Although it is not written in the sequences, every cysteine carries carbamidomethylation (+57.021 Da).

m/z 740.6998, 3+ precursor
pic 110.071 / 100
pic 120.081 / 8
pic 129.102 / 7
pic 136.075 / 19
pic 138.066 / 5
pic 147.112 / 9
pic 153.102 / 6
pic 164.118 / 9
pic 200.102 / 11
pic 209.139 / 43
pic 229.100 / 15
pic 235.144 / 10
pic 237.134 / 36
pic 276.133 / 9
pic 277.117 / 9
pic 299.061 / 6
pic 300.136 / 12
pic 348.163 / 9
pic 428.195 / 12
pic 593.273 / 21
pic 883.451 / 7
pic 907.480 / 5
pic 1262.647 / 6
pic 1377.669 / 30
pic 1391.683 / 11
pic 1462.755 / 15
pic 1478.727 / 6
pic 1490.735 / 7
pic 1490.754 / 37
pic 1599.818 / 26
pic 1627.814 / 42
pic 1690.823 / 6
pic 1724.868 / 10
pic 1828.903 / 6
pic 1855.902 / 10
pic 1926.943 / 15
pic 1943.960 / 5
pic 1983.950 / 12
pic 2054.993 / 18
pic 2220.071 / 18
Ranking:
- HVEELIDRSPSNLHPMAQF (0.90)
Mods: none | Chemical formula: C97H150N28O30S | Theoretical neutral mass: 2219.0793 Da | Backbone bonds with an ion: 8 of 18 | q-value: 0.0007 | Protein: Citrate synthase (DASC09_048470, A0AAV5QSZ0) | Measured neutral mass: 2219.078 Da | Stretches of unproven order: H1-V2, E3-N12
Labelled peaks:
pic 110.071 / 100 Imm-H
pic 120.081 / 8 Imm-F
pic 129.102 / 7 ?
pic 136.075 / 19 ?
pic 138.066 / 5 ?
pic 147.112 / 9 ?
pic 153.102 / 6 ?
pic 164.118 / 9 ?
pic 200.102 / 11 internal AQ
pic 209.139 / 43 a2
pic 229.100 / 15 internal PM
pic 235.144 / 10 ?
pic 237.134 / 36 b2
pic 276.133 / 9 y2-H2O
pic 277.117 / 9 y2-NH3
pic 299.061 / 6 ?
pic 300.136 / 12 internal PMA
pic 348.163 / 9 b3-H2O
pic 428.195 / 12 internal PMAQ
pic 593.273 / 21 y5
pic 883.451 / 7 ?
pic 907.480 / 5 ?
pic 1262.647 / 6 ?
pic 1377.669 / 30 b12
pic 1391.683 / 11 ?
pic 1462.755 / 15 a13
pic 1478.727 / 6 ?
pic 1490.735 / 7 ?
pic 1490.754 / 37 b13
pic 1599.818 / 26 a14
pic 1627.814 / 42 b14
pic 1690.823 / 6 ?
pic 1724.868 / 10 b15
pic 1828.903 / 6 ?
pic 1855.902 / 10 b16
pic 1926.943 / 15 b17
pic 1943.960 / 5 ?
pic 1983.950 / 12 y17
pic 2054.993 / 18 b18
pic 2220.071 / 18 precursor

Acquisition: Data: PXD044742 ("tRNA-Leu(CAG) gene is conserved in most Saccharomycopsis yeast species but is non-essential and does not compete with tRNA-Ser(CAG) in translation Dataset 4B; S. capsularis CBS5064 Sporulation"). Derived from Saccharomycopsis capsularis. Conditions of this sample: strain: CBS 5064; material: cells; treatment: sporulation conditions; medium: YM agar; time: 24 days at 25 °C. Protein digestion was performed with trypsin. Measurements were performed with Q Exactive as the instrument. Where isotope peaks gave a fragment's charge, it was converted to its singly charged m/z.